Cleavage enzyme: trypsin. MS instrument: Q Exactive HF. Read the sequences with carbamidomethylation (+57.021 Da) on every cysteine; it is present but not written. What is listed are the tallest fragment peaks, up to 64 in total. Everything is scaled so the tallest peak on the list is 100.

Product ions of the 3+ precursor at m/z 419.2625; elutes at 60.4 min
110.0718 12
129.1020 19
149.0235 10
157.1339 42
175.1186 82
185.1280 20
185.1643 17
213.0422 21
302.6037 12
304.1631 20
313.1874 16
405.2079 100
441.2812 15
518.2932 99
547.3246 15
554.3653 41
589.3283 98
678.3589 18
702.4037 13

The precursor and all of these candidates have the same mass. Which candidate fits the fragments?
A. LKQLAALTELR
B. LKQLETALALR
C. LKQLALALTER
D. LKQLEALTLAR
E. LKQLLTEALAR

C = LKQLALALTER. Matches (b and y ions) = 4 for A, 1 for B, 6 for C, 1 for D and 1 for E.

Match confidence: confident, 98%
Interpreted peaks: 175.1186 y1 | 304.1631 y2 | 405.2079 y3 | 518.2932 y4 | 589.3283 y5 | 554.3653 b5 | 157.1339 internal LA-28 | 185.1280 internal LA | 313.1874 internal QLA | 441.2812 internal KQLA